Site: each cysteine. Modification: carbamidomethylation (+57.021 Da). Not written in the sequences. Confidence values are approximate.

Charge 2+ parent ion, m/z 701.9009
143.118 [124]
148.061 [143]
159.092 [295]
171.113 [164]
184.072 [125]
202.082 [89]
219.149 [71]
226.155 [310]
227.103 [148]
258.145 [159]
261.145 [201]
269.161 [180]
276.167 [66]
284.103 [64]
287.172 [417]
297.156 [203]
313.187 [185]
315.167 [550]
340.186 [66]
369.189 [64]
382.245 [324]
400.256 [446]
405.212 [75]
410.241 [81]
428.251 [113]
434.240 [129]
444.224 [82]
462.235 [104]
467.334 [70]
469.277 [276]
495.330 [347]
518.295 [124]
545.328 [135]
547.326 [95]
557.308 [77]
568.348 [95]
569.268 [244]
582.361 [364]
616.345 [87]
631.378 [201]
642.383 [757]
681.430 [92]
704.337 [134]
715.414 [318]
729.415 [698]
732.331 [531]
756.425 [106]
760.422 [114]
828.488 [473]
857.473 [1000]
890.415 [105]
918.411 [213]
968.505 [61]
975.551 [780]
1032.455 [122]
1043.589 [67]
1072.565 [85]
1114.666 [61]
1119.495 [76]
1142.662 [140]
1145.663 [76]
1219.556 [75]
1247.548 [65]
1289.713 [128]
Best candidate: IGSGIFVSPKGVLE - very strong
Mass error: +0.3 ppm
Matched intensity: 53%
Bonds covered: 12 of 13
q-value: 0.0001
Source protein: Large neutral amino acids transporter small subunit 2 (Slc7a8, Q9QXW9)
Residues: 53-66
Taxon: Mus musculus
Order not shown by the fragments: K10-G11
Explained peaks: 143.118 a2+ | 148.061 y1+ | 171.113 b2+ | 184.072 internal GSG-H2O | 202.082 internal GSG | 258.145 b3+ | 261.145 y2+ | 287.172 a4+ | 297.156 b4-H2O+ | 313.187 internal SPK | 315.167 b4+ | 382.245 internal PKGV | 400.256 a5+ | 405.212 internal SGIF | 410.241 b5-H2O+ | 428.251 b5+ | 495.330 internal PKGVL | 545.328 y5+ | 557.308 b6-H2O+ | 642.383 y6+ | 729.415 y7+ | 828.488 y8+ | 975.551 y9+ | 1043.589 b11+ | 1114.666 a12+ | 1142.662 b12+ | 1145.663 y11+ | 1289.713 y13+

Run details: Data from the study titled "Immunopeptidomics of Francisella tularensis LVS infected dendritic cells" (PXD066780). Enzyme: none (no digestion step). Run on Q Exactive.